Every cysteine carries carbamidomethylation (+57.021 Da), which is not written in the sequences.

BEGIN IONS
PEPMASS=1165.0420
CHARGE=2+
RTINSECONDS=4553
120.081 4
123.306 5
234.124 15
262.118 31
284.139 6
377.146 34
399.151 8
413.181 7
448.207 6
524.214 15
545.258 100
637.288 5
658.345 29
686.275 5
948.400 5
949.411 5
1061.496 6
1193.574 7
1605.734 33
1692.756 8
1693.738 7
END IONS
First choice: NFDFLSPWEGTDYVLPGDEK
Confidence: 90%
Formula: C108H149N23O35 | Calculated mass: 2328.0586 Da | Matched intensity: 92% | Source protein: NADH-quinone oxidoreductase subunit C (nuoC, Q57DU9) | Position in protein: 179-198 | Measured neutral mass: 2328.069 Da
Fragment ions:
y5: 545.258
b3: 377.146
y14: 1605.734
b2: 262.118
y6: 658.345
b4: 524.214
a2: 234.124
PGDE internal: 399.151
y15: 1692.756
PWE internal: 413.181
y11: 1193.574
PW internal: 284.139
y4: 448.207
b5: 637.288
PWEGTD internal: 686.275
imm F: 120.081

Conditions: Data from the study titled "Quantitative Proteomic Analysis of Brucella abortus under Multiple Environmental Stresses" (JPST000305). Species sampled: Brucella abortus. Digestion was done with trypsin. Analysis was carried out on Q Exactive.